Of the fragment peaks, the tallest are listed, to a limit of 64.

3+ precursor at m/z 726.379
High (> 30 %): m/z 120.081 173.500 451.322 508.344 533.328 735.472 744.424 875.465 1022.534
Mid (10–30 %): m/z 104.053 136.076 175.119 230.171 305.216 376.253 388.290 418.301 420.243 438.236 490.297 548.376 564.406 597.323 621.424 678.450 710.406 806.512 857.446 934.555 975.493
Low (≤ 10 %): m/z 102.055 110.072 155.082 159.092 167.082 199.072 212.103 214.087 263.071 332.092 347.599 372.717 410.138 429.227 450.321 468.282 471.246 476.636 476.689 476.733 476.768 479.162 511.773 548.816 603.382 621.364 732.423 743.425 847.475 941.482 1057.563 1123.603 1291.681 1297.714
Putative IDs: {"[+304.2071]-DIPNMFM[+15.9949]DSAGGLGK[+304.2071]": "99%"}
PTMs: a TMTpro tag on the N-terminus, oxidation on M7 and a TMTpro tag on K15
Elemental formula: C82[13C]14H155N19[15N]4O29S2
Monoisotopic mass: 2176.1154 Da
Intensity explained: 52%
Cleavages seen: 11 of 14
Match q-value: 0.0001
Protein match: Erlin-2 (Erlin2, Q8BFZ9)
Location: 300-314
Taxon: Mus musculus
Annotation:
* 451.322 = y1
* 508.344 = y2
* 744.424 = b4
* 875.465 = b5
* 533.328 = b2
* 735.472 = y5
* 120.081 = imm(F)
* 1022.534 = b6
* 420.243 = b1
* 305.216 = tag ion
* 678.450 = y4
* 104.053 = imm(M)
* 806.512 = y6
* 621.424 = y3
* 410.138 = internal FM[+15.9949]D
* 263.071 = internal M[+15.9949]D
* 212.103 = internal PN
* 847.475 = a5

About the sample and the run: The biological source of the sample is Mus musculus. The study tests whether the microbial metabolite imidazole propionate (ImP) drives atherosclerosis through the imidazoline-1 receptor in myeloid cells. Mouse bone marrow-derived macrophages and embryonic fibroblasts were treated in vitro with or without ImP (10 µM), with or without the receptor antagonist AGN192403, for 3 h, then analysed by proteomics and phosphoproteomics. The digest was prepared with trypsin. Acquired on Orbitrap Fusion with HCD.